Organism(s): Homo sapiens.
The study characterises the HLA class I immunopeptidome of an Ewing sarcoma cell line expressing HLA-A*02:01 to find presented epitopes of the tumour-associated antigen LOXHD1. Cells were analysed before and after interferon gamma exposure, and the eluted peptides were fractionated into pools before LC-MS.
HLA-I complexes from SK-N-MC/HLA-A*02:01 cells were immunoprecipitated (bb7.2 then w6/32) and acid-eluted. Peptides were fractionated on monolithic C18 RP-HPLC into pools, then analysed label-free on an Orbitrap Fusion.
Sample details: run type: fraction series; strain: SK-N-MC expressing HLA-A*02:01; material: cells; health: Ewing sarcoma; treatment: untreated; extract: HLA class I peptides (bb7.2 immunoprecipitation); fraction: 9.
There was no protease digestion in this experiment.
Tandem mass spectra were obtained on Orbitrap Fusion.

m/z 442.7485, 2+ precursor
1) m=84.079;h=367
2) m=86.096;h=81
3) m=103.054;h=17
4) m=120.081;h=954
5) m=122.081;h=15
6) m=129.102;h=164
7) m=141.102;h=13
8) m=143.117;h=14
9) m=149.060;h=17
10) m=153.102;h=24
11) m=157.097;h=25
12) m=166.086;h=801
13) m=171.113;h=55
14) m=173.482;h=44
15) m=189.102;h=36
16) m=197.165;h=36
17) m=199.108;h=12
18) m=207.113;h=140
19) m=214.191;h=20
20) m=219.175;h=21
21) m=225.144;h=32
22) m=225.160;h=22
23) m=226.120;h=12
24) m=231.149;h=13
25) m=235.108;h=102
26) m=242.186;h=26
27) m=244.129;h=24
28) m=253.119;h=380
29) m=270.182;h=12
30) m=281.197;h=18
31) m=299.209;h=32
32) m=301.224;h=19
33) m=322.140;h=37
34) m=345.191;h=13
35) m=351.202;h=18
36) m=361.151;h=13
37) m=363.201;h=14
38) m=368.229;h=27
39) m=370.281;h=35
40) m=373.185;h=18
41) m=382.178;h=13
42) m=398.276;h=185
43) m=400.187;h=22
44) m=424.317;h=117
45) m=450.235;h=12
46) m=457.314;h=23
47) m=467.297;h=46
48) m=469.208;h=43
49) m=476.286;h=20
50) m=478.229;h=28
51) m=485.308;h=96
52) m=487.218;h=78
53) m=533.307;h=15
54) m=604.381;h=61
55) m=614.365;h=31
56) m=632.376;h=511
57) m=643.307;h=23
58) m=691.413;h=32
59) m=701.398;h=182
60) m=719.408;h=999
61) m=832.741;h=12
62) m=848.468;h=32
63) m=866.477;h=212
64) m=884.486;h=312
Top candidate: KLGVSFSF - confident
Modifications: none | Theoretical neutral mass: 883.4804 Da | Matched intensity: 80% | Bonds covered: 6 of 7 | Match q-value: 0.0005 | Protein: G patch domain-containing protein 8 (GPATCH8, Q9UKJ3) | Protein's organism: Homo sapiens
Fragment matches:
86.096  L/I immonium
120.081  F immonium
129.102  GV-CO internal
143.117  LG-CO internal
157.097  GV internal
166.086  y1
171.113  LG internal
214.191  a2
225.160  b2-NH3
226.120  GVS-H2O internal
235.108  y2-H2O
242.186  b2
244.129  GVS internal
253.119  y2
270.182  LGV internal
281.197  b3-H2O
299.209  b3
322.140  SFS internal
351.202  b7-H2O++
370.281  a4
382.178  y3-H2O
398.276  b4
400.187  y3
457.314  a5
467.297  b5-H2O
469.208  y4-H2O
485.308  b5
487.218  y4
604.381  a6
614.365  b6-H2O
632.376  b6
643.307  y6
691.413  a7
701.398  b7-H2O
719.408  b7
884.486  parent